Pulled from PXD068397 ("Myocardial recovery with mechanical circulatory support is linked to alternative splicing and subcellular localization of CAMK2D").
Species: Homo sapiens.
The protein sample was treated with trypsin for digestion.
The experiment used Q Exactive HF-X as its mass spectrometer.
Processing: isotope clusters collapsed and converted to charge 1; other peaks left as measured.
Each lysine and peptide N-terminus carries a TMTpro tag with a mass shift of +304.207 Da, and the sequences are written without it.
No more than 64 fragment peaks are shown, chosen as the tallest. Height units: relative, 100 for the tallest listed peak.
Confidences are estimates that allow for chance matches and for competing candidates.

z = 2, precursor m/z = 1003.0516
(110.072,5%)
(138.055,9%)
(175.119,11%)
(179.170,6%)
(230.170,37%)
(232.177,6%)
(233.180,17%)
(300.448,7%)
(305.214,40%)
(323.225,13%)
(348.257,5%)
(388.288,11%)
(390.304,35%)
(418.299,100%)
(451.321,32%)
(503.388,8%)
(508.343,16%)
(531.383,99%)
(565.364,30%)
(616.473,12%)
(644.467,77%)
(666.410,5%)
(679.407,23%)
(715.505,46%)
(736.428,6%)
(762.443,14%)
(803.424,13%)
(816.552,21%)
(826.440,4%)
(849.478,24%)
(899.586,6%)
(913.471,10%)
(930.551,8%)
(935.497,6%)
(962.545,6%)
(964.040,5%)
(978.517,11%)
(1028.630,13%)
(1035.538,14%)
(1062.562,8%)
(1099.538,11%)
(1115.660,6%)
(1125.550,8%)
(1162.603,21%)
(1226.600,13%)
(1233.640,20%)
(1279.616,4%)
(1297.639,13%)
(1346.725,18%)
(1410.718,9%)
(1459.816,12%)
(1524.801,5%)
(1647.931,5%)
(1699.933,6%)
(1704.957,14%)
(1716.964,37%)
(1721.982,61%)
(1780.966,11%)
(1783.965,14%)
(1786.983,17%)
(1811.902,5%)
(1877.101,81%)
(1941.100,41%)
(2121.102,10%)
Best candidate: LLLATM[+15.9949]ESM[+15.9949]NGGK (0.99)
Molecular formula: C73[13C]14H151N17[15N]4O27S2
Calculated mass: 2004.0881 Da
Mass error: +0.3 ppm
Share of listed intensity explained: 53%
Bonds covered: 11 of 12
Neutral mass: 2004.089 Da
Peak annotations:
m/z 418.299: b1
m/z 531.383: b2
m/z 644.467: b3
m/z 715.505: b4
m/z 305.214: whole tag
m/z 390.304: a1
m/z 451.321: y1
m/z 565.364: y3
m/z 849.478: y6-CH4SO
m/z 679.407: y4
m/z 816.552: b5
m/z 508.343: y2
m/z 762.443: y5-CH4SO
m/z 1226.600: y9-CH4SO
m/z 1028.630: b7-CH4SO
m/z 1297.639: y10-CH4SO
m/z 616.473: a3
m/z 978.517: y7-CH4SO
m/z 913.471: y6
m/z 1410.718: y11-CH4SO
m/z 1125.550: y8-CH4SO
m/z 503.388: a2
m/z 899.586: b6-CH4SO
m/z 1115.660: b8-CH4SO
m/z 826.440: y5